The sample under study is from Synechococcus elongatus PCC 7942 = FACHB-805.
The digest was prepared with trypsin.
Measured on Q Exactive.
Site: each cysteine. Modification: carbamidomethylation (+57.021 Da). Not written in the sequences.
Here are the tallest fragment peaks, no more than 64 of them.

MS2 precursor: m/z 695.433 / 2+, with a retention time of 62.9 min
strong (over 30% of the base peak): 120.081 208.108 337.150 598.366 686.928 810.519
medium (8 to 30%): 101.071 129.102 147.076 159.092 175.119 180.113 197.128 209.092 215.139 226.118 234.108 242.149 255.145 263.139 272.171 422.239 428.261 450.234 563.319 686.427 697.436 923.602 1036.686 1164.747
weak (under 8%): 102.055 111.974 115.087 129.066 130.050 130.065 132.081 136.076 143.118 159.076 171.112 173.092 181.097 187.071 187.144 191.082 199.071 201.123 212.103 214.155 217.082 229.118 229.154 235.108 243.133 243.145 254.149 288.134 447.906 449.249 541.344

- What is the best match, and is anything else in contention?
  QPQLILVGLGVPR, probability 0.99

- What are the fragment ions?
  175.119,y1
272.171,y2
428.261,y4
541.344,y5
598.366,y6
697.436,y7
810.519,y8
923.602,y9
1036.686,y10
1164.747,y11
226.118,b2
255.145,y2-NH3
208.108,b2-H2O
209.092,b2-NH3
337.150,b3-NH3
449.249,b4-H2O
450.234,b4-NH3
563.319,b5-NH3
101.071,a1
686.427,p-H2O++
143.118,internal GL-CO
171.112,internal GL
197.128,internal VP
214.155,internal QL-CO
242.149,internal QL
254.149,internal GVP
686.928,p-H2O++ M+1

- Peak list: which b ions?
  b2.

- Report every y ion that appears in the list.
  y1, y2, y4, y5, y6, y7, y8, y9, y10 and y11.

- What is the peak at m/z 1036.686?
  It is y10 at m/z 1036.686: the last 10 residues (LILVGLGVPR), charge 1+.

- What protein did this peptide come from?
  N-acetylmannosaminyltransferase (Synpcc7942_1651, Q31MN8), residues 159 to 171.